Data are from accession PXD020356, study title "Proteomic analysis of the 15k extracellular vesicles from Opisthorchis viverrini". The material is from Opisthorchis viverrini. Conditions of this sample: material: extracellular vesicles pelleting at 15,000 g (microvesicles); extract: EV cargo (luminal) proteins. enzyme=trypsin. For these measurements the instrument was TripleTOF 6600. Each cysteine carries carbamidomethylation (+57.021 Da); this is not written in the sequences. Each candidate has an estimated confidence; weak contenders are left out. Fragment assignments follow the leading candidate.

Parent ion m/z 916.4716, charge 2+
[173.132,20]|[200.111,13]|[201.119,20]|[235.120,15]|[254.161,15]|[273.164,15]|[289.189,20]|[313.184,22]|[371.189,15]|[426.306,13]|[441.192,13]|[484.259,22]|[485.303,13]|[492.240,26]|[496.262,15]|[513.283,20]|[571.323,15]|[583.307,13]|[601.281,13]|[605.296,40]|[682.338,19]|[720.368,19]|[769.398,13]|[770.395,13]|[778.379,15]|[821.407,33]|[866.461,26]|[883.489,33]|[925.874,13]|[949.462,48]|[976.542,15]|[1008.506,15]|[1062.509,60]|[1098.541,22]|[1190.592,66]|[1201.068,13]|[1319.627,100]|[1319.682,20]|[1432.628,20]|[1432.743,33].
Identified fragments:
m/z 173.13: a2
m/z 313.18: internal-LAQ
m/z 371.19: internal-QLE
m/z 492.24: y4
m/z 770.40: b7
m/z 821.41: y7
m/z 866.46: b8-NH3
m/z 883.49: b8
m/z 949.46: y8
m/z 1190.59: y10
m/z 1319.63: y11
m/z 1432.74: y12
Suggested sequence: SLAQLEQLQTDLSTER (90%)
Modified residues: none
Chemical formula: C76H130N22O30
Calculated monoisotopic mass: 1830.9323 Da
Error: -2.0 ppm
Explained intensity: 45%
Bond coverage: 7 of 15
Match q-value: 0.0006
Observed mass: 1830.929 Da
Stretches of unproven order: S1-Q4, T10-L12, S13-R16